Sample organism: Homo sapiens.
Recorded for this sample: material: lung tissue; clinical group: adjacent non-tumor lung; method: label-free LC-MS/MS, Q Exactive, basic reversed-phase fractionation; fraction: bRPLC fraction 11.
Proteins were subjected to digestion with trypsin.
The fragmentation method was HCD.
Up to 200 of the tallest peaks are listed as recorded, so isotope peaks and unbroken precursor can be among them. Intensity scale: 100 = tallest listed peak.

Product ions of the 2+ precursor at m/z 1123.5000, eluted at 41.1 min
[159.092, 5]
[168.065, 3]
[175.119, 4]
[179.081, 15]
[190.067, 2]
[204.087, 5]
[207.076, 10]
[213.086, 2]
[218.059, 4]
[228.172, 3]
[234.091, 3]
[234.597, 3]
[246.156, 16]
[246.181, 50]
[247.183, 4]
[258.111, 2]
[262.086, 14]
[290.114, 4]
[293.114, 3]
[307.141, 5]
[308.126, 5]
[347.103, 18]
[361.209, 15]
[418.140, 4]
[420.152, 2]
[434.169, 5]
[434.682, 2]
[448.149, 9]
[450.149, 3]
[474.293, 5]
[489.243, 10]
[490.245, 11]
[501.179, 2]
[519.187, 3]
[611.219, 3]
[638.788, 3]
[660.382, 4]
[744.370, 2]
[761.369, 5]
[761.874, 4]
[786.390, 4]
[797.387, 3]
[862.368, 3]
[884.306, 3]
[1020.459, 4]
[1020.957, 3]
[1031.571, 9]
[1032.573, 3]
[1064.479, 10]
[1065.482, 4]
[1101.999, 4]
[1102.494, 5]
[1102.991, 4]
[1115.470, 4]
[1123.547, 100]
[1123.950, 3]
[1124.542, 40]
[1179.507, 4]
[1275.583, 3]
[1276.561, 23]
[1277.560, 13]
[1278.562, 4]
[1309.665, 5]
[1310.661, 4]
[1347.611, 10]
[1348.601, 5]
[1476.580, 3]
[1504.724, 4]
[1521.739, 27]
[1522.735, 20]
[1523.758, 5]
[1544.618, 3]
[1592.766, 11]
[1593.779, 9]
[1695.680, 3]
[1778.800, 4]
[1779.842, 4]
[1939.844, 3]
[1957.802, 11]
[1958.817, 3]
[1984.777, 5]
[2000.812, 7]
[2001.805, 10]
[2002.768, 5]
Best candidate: (carb)-YTC(cam)GEAPDYDRSQWLDVK [0.99]
Monoisotopic mass: 2244.9746 Da; Precursor mass error: +4.8 ppm; Explained intensity: 44%; Bonds covered: 10 of 17; Precursor neutral mass: 2244.985 Da; Order not fixed by the main ion series: C3-E5, P7-D8, Y9-D10, R11-Q13, V17-K18
Peak assignments: y2 = 246.18, y12 = 1521.74, y12 M+1 = 1522.74, internal C(cam)GE = 347.10, a1 = 179.08, y3 = 361.21, internal TC(cam) = 262.09, y13 = 1592.77, b1 = 207.08, b16 M+1 = 2001.81, internal TC(cam)GE = 448.15, y8 = 1031.57, y13 M+1 = 1593.78, b16 = 2000.81, y12 2+ = 761.37, b2 = 308.13, immonium W = 159.09, y10 = 1309.67, y4 = 474.29, y12 2+ M+1 = 761.87, b2-H2O = 290.11, y10 M+1 = 1310.66, internal C(cam)GEA = 418.14, y12-NH3 = 1504.72, internal C(cam)G = 218.06, y17 2+ = 1020.46, y5 = 660.38, y2 M+1 = 247.18, b3-H2O = 450.15, y2-H2O = 228.17, y17 2+ M+1 = 1020.96, internal TC(cam)-CO = 234.09, y8 M+1 = 1032.57, internal PD = 213.09, internal GEA = 258.11